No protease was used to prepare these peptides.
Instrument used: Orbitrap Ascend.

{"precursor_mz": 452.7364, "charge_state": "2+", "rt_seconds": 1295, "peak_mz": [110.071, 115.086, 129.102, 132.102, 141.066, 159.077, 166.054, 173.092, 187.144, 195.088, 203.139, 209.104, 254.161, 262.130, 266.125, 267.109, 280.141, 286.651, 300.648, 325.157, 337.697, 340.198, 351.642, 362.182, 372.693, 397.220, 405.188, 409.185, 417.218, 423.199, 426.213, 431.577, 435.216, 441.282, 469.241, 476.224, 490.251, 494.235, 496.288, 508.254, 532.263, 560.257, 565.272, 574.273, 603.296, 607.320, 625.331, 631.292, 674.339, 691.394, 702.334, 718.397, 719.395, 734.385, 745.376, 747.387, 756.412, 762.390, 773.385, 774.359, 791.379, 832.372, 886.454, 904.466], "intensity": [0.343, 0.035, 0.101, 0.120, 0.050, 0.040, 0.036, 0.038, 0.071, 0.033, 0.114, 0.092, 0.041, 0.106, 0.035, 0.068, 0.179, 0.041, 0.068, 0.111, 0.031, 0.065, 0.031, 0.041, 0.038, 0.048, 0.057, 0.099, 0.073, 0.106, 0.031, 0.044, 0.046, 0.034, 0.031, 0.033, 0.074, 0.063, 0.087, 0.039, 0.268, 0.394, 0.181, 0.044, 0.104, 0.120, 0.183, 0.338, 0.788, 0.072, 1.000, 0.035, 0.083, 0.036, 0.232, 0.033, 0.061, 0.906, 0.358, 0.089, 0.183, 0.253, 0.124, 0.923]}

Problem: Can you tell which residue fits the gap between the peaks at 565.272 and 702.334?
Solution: The peaks are 137.062 apart, matching histidine (H) with residue mass 137.059.

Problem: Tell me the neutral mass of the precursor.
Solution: 903.458 Da = 2 × (m/z − 1.00728).

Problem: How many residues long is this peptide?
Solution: The peptide is 9 residues long.

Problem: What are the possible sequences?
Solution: {"AAHEVGHAL": 0.99}

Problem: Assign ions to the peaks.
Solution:
110.07 immonium H
115.09 a2
132.10 y1
203.14 y2
262.13 b3-H2O
266.13 int(GHA)
280.14 b3
340.20 y3
372.69 y7-H2O++
397.22 y4
409.19 b4
417.22 y8++
423.20 int(HEVG)
496.29 y5
508.25 b5
565.27 b6
607.32 y6-H2O
625.33 y6
674.34 a7
702.33 b7
762.39 y7
904.47 precursor

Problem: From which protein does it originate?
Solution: Matrix metalloproteinase-19 (MMP19, Q99542), residues 210 to 218.

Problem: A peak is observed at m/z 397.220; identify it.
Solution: mz=397.220; ion=y4; description=the last 4 residues (GHAL), charge 1+

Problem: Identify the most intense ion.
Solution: m/z 702.334 represents b7, namely the first 7 residues (AAHEVGH), charge 1+.